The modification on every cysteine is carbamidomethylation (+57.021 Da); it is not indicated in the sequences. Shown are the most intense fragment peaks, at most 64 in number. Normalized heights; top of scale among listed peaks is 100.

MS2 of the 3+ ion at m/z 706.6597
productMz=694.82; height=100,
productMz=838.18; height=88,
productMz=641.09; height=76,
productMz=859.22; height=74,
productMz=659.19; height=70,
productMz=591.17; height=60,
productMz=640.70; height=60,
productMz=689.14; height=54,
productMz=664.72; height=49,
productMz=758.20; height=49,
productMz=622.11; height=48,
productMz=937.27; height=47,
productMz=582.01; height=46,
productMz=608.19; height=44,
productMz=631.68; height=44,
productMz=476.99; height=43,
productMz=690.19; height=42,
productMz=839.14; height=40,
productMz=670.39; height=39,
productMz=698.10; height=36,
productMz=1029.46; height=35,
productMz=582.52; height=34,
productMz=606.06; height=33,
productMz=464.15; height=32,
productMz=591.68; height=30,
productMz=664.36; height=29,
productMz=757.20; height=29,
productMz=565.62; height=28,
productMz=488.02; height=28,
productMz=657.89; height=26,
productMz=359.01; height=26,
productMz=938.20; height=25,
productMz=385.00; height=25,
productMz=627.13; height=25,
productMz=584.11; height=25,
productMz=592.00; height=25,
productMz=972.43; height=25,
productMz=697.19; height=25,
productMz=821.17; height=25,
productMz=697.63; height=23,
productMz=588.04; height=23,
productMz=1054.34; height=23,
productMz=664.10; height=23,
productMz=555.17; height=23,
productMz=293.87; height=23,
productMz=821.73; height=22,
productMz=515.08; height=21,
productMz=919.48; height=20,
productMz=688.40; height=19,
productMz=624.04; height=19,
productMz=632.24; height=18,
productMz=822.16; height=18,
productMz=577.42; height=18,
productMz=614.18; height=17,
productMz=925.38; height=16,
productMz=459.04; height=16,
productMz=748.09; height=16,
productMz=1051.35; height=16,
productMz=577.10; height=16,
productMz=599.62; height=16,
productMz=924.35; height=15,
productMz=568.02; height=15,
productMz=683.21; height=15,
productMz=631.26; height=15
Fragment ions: 459.04 = y4-H2O, 476.99 = y4, 588.04 = y5-H2O, 591.17 = b10^2+, 606.06 = y5, 641.09 = b11^2+, 697.19 = b12-H2O^2+, 757.20 = b13^2+, 821.73 = b14^2+, 838.18 = y7, 839.14 = y7 M+1, 937.27 = y8, 938.20 = y8 M+1
ID: EHQPAMLCTLVMTENTDK
Probability: 60%

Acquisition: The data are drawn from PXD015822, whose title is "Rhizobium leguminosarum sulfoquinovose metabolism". The sample is from Rhizobium cf. leguminosarum. The sample: material: whole cell lysate; treatment: sulfoquinovose. Protease: trypsin. Instrument: LTQ Orbitrap Elite, CID. The fragment scans are low resolution (about ±0.5 m/z).